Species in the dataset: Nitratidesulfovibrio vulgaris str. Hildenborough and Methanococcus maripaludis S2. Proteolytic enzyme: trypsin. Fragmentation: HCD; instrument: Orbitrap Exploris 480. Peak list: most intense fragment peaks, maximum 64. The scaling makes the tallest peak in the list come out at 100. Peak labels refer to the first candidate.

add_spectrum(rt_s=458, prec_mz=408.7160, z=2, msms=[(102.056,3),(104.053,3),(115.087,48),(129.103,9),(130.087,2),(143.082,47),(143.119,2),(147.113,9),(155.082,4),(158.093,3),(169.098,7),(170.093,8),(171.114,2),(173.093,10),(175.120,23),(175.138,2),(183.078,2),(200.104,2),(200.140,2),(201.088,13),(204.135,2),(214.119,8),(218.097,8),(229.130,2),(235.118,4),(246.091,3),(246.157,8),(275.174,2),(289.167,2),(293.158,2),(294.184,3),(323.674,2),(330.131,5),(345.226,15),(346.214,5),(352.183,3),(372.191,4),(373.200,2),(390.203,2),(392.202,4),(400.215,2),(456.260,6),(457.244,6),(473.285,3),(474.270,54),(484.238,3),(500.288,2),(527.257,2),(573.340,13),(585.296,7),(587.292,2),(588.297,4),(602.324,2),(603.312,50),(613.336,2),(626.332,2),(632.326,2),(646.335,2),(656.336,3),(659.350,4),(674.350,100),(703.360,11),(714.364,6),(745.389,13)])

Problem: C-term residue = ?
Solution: That is arginine (R).

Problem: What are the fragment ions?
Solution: immonium E (102.056); a2 (115.087); b2 (143.082); internal VA-CO (143.119); y1-NH3 (158.093); internal VA (171.114); internal AE-CO (173.093); y1 (175.120); internal AE-H2O (183.078); internal AE (201.088); b3 (214.119); y2-NH3 (229.130); y2 (246.157); y5-H2O++ (293.158); internal AEE (330.131); y3 (345.226); y7++ (373.200); y4-H2O (456.260); y4-NH3 (457.244); y4 (474.270); y5-H2O (585.296); y5 (603.312); y6-H2O (656.336); y6 (674.350); y7 (745.389)

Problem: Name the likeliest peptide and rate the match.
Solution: AAAEEVAR, high

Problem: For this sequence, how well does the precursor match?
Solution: The calculated m/z equals 408.7141; accordingly, the error equals +4.5 ppm.